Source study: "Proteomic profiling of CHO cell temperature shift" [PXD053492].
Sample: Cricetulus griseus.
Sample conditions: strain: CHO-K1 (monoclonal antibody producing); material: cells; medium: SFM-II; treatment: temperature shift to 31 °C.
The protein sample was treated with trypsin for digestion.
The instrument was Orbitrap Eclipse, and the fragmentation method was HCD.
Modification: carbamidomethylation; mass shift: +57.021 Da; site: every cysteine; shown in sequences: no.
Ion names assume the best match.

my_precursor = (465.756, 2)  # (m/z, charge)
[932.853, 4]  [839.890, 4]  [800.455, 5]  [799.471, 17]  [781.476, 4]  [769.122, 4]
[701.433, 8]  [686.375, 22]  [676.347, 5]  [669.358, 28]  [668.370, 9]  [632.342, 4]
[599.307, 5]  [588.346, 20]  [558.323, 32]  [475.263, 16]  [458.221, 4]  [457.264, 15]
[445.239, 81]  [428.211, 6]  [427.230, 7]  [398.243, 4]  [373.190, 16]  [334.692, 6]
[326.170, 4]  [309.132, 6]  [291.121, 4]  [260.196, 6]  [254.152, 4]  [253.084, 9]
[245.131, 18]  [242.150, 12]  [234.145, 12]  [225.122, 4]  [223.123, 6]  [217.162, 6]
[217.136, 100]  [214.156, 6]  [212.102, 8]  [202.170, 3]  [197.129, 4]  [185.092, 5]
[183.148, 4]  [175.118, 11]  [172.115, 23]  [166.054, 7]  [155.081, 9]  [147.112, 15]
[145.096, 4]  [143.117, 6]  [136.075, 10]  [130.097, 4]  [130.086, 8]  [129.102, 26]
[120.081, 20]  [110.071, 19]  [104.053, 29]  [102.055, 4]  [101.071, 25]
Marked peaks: 217.136 is a2 | 445.239 is y4 | 558.323 is y5 | 104.053 is immonium M | 669.358 is y6-NH3 | 129.102 is y1-H2O | 101.071 is immonium Q | 686.375 is y6 | 245.131 is b2 | 799.471 is y7 | 373.190 is b3 | 147.112 is y1 | 242.150 is int(LQ) | 234.145 is y2 | 668.370 is y6-H2O | 212.102 is int(PN) | 130.086 is y1-NH3 | 427.230 is y4-H2O | 223.123 is y4(2+) | 334.692 is y6-H2O(2+) | 428.211 is y4-NH3 | 214.156 is int(LQ-CO)
Peptide: MLQIPNSK 0.99
Mods: none
Cleavages seen: 6 of 7
Neutral mass: 929.497 Da
Order taken from the database: P5-N6